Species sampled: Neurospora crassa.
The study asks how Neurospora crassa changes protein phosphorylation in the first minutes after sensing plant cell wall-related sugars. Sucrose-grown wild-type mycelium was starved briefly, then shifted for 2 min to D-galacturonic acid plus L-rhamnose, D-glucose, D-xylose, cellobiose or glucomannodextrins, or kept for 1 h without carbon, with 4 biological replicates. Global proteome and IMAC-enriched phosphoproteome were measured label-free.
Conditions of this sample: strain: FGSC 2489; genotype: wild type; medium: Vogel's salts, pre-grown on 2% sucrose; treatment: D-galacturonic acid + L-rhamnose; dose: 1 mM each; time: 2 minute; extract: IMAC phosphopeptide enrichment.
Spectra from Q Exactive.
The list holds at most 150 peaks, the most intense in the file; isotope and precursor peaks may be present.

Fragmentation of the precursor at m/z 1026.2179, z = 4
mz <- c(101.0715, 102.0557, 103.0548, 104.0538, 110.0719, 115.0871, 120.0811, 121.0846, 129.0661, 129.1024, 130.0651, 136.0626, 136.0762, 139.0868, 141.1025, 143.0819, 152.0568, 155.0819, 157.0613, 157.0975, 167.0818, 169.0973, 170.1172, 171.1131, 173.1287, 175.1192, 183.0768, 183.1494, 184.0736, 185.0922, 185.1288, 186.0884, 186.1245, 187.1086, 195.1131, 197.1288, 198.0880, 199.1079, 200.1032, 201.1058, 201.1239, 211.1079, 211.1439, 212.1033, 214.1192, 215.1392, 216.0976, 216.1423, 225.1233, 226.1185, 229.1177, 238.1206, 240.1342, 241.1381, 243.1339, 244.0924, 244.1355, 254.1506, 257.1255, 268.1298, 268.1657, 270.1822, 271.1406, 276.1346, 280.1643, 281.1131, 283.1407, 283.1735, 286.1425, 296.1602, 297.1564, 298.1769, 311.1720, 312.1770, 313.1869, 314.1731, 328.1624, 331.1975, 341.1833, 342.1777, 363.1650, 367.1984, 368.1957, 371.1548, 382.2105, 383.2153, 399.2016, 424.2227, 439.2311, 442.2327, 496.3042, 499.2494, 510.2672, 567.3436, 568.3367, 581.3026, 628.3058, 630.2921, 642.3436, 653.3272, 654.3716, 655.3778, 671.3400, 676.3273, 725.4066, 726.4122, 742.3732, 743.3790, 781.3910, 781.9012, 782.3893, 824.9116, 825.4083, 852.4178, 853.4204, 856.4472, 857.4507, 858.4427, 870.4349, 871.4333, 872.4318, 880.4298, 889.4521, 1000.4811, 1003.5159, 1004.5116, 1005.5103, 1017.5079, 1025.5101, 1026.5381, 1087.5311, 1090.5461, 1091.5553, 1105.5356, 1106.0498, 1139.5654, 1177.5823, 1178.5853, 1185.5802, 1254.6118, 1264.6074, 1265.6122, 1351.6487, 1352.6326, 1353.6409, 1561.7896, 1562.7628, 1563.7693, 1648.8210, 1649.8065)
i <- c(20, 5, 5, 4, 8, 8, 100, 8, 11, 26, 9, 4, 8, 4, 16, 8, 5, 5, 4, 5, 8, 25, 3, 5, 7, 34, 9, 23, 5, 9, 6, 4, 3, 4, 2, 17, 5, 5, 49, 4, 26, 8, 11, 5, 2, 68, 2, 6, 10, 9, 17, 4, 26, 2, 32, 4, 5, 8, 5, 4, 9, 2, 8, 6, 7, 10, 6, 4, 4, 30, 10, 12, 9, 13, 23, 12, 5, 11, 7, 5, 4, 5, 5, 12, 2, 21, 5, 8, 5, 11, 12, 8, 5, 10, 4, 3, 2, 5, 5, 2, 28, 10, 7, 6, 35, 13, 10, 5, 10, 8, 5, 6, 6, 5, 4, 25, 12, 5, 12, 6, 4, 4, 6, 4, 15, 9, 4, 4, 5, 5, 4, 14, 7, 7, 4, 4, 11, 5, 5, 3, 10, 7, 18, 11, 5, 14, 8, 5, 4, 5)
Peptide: no reliable match
Observed mass: 4100.842 Da